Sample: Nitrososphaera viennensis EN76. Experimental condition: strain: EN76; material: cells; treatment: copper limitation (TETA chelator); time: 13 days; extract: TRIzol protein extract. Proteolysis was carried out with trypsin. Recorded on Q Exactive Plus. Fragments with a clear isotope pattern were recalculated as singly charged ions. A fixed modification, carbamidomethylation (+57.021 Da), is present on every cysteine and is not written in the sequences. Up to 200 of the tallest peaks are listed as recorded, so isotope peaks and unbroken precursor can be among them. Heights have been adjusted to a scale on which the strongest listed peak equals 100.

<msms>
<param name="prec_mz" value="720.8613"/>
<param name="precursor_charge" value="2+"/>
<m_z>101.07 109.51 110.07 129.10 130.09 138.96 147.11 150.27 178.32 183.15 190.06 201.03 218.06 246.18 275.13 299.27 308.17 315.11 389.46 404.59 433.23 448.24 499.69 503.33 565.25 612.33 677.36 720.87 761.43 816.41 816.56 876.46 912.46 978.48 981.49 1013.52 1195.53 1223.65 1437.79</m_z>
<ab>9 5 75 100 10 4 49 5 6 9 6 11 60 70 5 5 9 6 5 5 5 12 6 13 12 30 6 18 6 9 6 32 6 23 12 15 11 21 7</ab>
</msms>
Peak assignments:
mz,ion
147.11,y1 +K
246.18,y2 +V
448.24,y4 +SD
761.43,y7 +TLV
876.46,y8 +D
1013.52,y9 +H
1223.65,y11 +PL
612.33,y11^2
218.06,b2 +GC
315.11,b3 +P
565.25,b5 +LH
1195.53,b11
129.10,y1-18
130.09,y1-17
190.06,a2
677.36,internal-PLHDTL
110.07,imm. H
Peptide matches:
- GCPLHDTLVSDVK (0.99)
Monoisotopic mass: 1439.7079 Da; Error: +0.1 ppm; Share of listed intensity explained: 74%; Cleavages seen: 8 of 12; From protein: DUF59 domain-containing protein (NVIE_027360, A0A060HNH4); Precursor neutral mass: 1439.708 Da; Residues the ladder does not order: G1-C2, T7-V9, S10-D11